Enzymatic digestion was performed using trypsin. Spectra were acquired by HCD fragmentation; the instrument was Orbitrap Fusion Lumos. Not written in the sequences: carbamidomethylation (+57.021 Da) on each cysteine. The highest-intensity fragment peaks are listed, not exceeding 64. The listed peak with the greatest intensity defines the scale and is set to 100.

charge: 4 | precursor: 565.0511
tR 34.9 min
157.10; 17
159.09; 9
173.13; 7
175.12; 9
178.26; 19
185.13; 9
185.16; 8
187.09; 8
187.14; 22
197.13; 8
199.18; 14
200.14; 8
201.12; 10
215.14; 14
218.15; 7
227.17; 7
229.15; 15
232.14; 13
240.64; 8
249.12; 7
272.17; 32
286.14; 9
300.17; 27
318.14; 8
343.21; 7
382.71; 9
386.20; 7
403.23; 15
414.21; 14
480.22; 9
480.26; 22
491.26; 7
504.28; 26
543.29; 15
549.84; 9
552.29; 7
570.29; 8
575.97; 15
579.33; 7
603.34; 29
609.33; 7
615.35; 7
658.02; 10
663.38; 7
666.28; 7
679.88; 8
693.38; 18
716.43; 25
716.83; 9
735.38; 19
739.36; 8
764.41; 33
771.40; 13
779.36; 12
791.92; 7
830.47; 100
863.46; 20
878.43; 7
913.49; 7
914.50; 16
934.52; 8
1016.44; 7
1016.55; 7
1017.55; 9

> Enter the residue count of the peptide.
Number of residues: 22.

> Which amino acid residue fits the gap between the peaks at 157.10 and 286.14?
Gap of 129.04 observed, consistent with residue mass 129.04 for glutamate (E).

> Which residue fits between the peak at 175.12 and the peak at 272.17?
The gap equals 97.05 and corresponds to proline (P), which has a residue mass of 97.05.

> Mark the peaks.
175.12 y1 +R, 272.17 y2 +P, 343.21 y3 +A, 480.26 y4 +H, 240.64 y4^2, 579.33 y5 +V, 693.38 y6 +N, 764.41 y7 +A, 382.71 y7^2, 934.52 y9 +AV, 771.40 y15^2, 552.29 y16^3 +L, 863.46 y17^2 +A, 575.97 y17^3, 658.02 y19^3 +FV, 157.10 b2 +GV, 286.14 b3 +E, 491.26 b10^2

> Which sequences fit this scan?
GVEFVALAHGNDLAVANVHAPR
Match probability: 99%